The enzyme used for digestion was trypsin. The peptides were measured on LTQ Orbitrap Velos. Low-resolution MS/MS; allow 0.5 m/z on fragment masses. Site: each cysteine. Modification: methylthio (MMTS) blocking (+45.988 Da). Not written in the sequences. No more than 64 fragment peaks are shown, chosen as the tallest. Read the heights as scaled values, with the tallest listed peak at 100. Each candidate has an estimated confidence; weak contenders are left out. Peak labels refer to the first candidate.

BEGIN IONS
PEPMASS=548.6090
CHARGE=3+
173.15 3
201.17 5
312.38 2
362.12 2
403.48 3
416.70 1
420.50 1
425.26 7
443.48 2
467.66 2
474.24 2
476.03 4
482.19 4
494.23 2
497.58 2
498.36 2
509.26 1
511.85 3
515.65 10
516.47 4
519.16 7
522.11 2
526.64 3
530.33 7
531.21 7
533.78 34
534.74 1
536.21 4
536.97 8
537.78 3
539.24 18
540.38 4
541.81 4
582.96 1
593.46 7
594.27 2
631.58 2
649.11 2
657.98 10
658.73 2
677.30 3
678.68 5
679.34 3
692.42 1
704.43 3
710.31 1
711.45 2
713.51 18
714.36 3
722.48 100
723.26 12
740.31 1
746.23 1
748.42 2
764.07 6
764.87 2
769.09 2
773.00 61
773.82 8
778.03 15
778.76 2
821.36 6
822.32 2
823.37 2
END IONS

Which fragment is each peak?
173.15 is a2 | 201.17 is b2 | 515.65 is y13^3+ | 593.46 is y10^2+ | 657.98 is y11^2+ | 704.43 is y6-H2O | 713.51 is y12-H2O^2+ | 722.48 is y6 or y12^2+ | 773.00 is y13^2+ | 821.36 is y7 | 822.32 is y7 isotope

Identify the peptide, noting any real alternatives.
{"VTEENHIVSHYSTK": 0.90}

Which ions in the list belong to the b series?
b2.

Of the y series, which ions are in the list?
y7, y10, y11 and y13.

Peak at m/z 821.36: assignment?
The ion observed at m/z 821.36 is y7. It represents the last 7 residues (VSHYSTK), charge 1+.

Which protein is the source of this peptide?
U8 snoRNA-decapping enzyme (BEMITA_LOCUS3902, A0A9P0F1N3), residues 133 to 146.